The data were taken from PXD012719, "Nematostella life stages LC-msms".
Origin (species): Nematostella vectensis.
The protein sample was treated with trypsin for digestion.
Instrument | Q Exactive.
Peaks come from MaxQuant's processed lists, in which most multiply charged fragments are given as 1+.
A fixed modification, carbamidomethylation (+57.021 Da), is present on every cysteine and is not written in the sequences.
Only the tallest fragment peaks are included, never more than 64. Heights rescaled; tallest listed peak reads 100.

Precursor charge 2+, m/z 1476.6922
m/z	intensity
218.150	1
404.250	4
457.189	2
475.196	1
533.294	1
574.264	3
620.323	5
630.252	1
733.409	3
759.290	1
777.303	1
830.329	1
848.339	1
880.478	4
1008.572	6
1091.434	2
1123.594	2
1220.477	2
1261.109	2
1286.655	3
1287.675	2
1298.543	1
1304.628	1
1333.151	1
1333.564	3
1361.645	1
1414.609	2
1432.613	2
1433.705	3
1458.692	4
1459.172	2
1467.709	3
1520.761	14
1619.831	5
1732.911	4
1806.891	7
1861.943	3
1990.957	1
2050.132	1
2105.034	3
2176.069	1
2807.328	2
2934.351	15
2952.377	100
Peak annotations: 218.15: y2 +AK, 404.25: y4 +SV, 533.29: y5 +E, 620.32: y6 +S, 733.41: y7 +L, 880.48: y8 +F, 1008.57: y9 +K, 1123.59: y10 +D, 1286.66: y11 +Y, 1433.71: y12 +F, 1520.76: y13 +S, 1619.83: y14 +V, 1732.91: y15 +I, 1861.94: y16 +E, 2105.03: y18 +NE, 2176.07: y19 +A, 777.30: b10, 848.34: b11 +A, 1091.43: b13 +NE, 1220.48: b14 +E, 1333.56: b15 +I, 1432.61: b16 +V, 630.25: b9-H2O, 759.29: b10-H2O, 830.33: b11-H2O, 1414.61: b16-H2O, 1467.71: p-H2O²⁺, 2952.38: p
Proposed sequence: SGSGGSGGTEANEEIVSFYDKFLSESVAK
Certainty: 99%
Molecular formula: C127H194N32O49; Theoretical neutral mass: 2951.3672 Da; Precursor error: +0.9 ppm; Matched intensity: 80%; Bond coverage: 16 of 28; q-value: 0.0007; Taxon: Nematostella vectensis; Neutral mass: 2951.370 Da